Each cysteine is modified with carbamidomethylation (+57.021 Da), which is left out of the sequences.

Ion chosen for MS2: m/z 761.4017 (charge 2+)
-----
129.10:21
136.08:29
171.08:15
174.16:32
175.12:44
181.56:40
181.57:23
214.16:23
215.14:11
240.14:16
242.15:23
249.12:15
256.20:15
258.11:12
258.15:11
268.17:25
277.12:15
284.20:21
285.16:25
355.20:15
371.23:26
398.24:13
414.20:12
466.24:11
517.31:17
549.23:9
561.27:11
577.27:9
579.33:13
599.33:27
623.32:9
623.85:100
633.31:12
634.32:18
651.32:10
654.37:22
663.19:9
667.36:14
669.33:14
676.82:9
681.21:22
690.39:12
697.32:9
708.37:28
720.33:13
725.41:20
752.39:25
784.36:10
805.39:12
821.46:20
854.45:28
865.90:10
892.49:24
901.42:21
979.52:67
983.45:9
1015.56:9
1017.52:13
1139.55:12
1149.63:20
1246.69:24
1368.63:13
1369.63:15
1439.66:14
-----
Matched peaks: 175.12 is y_1, 466.24 is y_3, 579.33 is y_4, 708.37 is y_5, 821.46 is y_6, 892.49 is y_7, 979.52 is y_8, 1149.63 is y_9, 1246.69 is y_10, 623.85 is y_10^2, 667.36 is y_11^2, 171.08 is b_2-H2O, 258.11 is b_3-H2O, 355.20 is int SPK(ac), 136.08 is immonium Y
Interpretation: STSPK(ac)SAIELYQR
Certainty: 99%
Mods: acetylation on K5; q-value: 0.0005; Protein: Glycolytic genes transcriptional activator GCR2 (GCR2, Q01722); Species: Saccharomyces cerevisiae; Residues whose order the peaks leave open: S1-T2, Y11-Q12

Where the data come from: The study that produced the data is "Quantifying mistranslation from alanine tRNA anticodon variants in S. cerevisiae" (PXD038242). Derived from Saccharomyces cerevisiae. Sample details: material: cells; medium: medium lacking leucine and uracil. Digested with trypsin. Precursors were fragmented using HCD; instrument: Orbitrap Eclipse.